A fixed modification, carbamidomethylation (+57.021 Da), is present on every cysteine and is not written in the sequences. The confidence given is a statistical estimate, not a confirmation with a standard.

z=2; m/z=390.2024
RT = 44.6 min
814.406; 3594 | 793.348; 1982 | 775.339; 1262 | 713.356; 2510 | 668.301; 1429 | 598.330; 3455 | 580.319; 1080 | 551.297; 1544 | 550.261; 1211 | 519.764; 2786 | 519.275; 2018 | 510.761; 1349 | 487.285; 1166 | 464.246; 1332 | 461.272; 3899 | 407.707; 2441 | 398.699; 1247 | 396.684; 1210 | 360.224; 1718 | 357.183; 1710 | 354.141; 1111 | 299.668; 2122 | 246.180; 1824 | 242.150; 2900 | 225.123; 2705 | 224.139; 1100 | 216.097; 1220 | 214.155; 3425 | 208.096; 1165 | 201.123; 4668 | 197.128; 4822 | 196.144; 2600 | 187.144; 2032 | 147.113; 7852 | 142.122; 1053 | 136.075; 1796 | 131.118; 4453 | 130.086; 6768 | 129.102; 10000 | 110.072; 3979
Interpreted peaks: {"y1 +K": 147.113, "y5": 551.297, "y1-18": 129.102, "y1-17": 130.086, "y5-64": 487.285, "a2": 201.123}
Interpretation: DLLM[+15.9949]GSK
Match probability: 0.90
Alternative assignments: none
Molecular formula: C32H58N8O12S; Calculated mass: 778.3895 Da; Mass error: +1.0 ppm; Share of listed intensity explained: 30%; Bonds covered: 2 of 6; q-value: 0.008; From protein: Choline dehydrogenase, mitochondrial (Chdh, Q8BJ64); Location: 78-84; Organism: Mus musculus
Likely interfering peptide: IQLTDHTNVK (3+, m/z 390.22): b2 242.150, y2 246.180, y3 360.224, y4 461.272, y5 598.330, y6 713.356, y7 814.406

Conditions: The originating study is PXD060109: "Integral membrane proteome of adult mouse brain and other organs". Derived from Mus musculus. Sample details: genotype: wild type; material: kidney; extract: integral membrane fraction (carbonate-extracted); time: adult. Enzymatic digestion was performed using trypsin.